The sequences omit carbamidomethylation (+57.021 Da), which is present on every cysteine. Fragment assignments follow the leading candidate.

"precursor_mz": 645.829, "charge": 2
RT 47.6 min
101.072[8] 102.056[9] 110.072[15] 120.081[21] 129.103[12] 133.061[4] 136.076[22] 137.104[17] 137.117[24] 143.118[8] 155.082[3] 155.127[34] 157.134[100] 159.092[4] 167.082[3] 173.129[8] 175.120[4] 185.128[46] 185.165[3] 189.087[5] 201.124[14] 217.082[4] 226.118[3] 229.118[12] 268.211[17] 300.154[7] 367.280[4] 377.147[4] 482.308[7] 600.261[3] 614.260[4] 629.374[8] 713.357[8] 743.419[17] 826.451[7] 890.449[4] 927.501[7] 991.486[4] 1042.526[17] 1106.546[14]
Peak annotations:
155.127 → y1 +K(+8)
268.211 → y2 +I
367.280 → y3 +V
482.308 → y4 +D
629.374 → y5 +F
743.419 → y6 +N
890.449 → y7 +M(ox)
991.486 → y8 +T
1106.546 → y9 +D
185.128 → b2 +AL
300.154 → b3 +D
137.117 → y1-H2O
826.451 → y7-CH4SO
927.501 → y8-CH4SO
1042.526 → y9-CH4SO
157.134 → a2
189.087 → int. DT-CO
201.124 → int. LD-CO
217.082 → int. DT
229.118 → int. LD
377.147 → int. NFD
120.081 → immonium F
Sequence: ALDTM(ox)NFDVIK(+8) (firm)
Mods: oxidation on M5 and a heavy SILAC label on K11 | Calculated monoisotopic mass: 1289.6417 Da | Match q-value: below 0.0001

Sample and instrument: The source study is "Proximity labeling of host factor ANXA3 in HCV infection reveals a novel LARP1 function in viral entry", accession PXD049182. Digestion protease: trypsin. Fragmentation: HCD; instrument: Q Exactive.